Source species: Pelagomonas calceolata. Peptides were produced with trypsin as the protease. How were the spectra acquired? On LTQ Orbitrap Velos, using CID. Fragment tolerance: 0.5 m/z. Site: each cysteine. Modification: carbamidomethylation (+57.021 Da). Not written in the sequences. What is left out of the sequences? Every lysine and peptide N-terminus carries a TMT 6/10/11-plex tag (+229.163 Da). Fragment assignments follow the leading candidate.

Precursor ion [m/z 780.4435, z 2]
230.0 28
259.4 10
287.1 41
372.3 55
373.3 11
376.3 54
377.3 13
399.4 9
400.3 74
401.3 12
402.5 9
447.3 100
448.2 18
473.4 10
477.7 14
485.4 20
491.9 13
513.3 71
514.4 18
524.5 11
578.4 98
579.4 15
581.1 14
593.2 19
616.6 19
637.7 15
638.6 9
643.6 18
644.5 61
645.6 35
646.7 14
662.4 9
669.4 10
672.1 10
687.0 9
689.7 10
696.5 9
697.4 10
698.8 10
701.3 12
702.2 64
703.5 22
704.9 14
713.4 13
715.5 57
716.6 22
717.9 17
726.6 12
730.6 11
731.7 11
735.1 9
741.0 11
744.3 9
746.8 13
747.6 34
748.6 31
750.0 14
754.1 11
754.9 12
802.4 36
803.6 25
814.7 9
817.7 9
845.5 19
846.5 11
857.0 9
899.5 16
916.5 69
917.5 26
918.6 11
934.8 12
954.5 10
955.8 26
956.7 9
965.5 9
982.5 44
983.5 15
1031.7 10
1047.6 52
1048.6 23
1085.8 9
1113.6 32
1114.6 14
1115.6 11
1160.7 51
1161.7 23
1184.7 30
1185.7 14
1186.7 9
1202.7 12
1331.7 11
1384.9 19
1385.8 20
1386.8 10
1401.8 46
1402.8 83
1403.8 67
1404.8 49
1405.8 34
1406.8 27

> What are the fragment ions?
376.3 y(1) +K | 447.3 y(2) +A | 578.4 y(3) +M | 715.5 y(4) +H | 802.4 y(5) +S | 916.5 y(6) +N | 1047.6 y(7) +M | 524.5 y(7)++ | 1160.7 y(8) +I | 287.1 b(1) +G | 400.3 b(2) +I | 513.3 b(3) +I | 644.5 b(4) +M | 845.5 b(6) +NS | 982.5 b(7) +H | 1113.6 b(8) +M | 1184.7 b(9) +A | 697.4 y(4)-H2O | 899.5 y(6)-NH3 | 965.5 b(7)-NH3 | 372.3 a(2) | 485.4 a(3) | 377.3 y(1) M+1 | 401.3 b(2) M+1 | 448.2 y(2) M+1 | 514.4 b(3) M+1 | 579.4 y(3) M+1 | 716.6 y(4) M+1 | 846.5 b(6) M+1 | 917.5 y(6) M+1 | 983.5 b(7) M+1 | 1048.6 y(7) M+1 | 1114.6 b(8) M+1 | 1161.7 y(8) M+1 | 1185.7 b(9) M+1

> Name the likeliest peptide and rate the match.
GIIMNSHMAK, near certain, 99%

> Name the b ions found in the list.
b1, b2, b3, b4, b6, b7, b8 and b9.